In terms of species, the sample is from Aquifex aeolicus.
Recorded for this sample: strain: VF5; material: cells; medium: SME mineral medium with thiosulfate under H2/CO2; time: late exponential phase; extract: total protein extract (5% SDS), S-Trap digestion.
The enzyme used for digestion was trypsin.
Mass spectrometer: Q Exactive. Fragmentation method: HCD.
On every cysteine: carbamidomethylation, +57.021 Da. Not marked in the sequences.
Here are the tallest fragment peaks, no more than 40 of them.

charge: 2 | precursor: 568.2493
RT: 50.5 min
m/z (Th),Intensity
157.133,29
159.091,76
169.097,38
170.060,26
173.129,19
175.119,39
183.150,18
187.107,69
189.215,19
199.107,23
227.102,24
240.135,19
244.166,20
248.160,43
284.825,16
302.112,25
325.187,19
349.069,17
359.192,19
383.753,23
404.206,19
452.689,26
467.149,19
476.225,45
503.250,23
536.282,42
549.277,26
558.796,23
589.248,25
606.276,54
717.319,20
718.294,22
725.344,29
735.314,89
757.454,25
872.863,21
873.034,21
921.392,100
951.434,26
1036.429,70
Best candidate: VDWEQDDTK, probability 99%
Monoisotopic mass: 1134.4829 Da | Precursor error: +1.0 ppm | Share of listed intensity explained: 46% | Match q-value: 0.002 | From protein: Hydrogenase regulation HoxX (hoxX, O67224) | Neutral mass: 1134.484 Da
Peak assignments:
y2	248.160
y5	606.276
y6	735.314
y7	921.392
y8	1036.429
y5-NH3	589.248
y6-NH3	718.294
y7-NH3++	452.689
a2	187.107
internal DW	302.112
W immonium	159.091